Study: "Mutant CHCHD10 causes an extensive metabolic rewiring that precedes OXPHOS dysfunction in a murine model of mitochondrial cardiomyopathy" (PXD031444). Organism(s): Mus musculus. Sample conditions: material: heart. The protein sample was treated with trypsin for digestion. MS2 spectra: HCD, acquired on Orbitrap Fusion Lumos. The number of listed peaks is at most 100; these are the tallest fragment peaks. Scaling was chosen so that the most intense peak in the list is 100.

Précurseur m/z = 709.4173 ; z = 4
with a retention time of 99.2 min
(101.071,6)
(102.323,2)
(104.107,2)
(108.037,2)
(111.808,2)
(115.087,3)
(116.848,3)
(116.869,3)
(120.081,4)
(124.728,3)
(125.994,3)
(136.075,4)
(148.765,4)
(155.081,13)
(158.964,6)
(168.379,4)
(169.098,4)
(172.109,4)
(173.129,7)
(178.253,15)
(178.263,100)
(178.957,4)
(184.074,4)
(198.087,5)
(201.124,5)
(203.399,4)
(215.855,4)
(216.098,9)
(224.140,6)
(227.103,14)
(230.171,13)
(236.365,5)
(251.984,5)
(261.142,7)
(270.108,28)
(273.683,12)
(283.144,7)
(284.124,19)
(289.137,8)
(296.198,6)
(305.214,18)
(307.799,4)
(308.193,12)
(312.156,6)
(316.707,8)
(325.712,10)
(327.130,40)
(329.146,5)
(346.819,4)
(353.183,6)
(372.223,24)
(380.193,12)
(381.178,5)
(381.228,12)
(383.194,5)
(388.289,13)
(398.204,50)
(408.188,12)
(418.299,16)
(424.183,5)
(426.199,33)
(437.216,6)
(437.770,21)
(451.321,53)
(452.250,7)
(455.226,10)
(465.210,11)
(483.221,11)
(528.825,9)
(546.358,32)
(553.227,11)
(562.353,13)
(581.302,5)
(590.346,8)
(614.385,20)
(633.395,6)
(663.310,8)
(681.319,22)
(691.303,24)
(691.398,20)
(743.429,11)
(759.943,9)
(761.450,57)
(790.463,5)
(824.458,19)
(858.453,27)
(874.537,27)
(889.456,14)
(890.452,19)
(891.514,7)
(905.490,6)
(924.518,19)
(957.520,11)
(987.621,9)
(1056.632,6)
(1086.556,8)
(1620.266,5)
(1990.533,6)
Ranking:
1) [TMTpro]-LQSQLLSIEK[TMTpro]EVDEYK[TMTpro] (0.99)
Modifications: a TMTpro tag on the N-terminus, a TMTpro tag on K10 and a TMTpro tag on K16 | Error: +5.0 ppm | Explained intensity: 33% | Bonds covered: 14 of 15 | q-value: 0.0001 | Protein's organism: Mus musculus | Neutral mass: 2833.640 Da
Peak annotations:
451.321 y1
614.385 y2
743.429 y3
372.223 y3^2
858.453 y4
957.520 y5
1086.556 y6
759.943 y7^2
824.458 y8^2
924.518 y10^2
418.299 b1
546.358 b2
633.395 b3
761.450 b4
874.537 b5
987.621 b6
1056.632 b7-H2O
691.398 internal EK[TMTpro]E
790.463 internal EK[TMTpro]EV
101.071 immonium Q
136.075 immonium Y
305.214 cleaved tag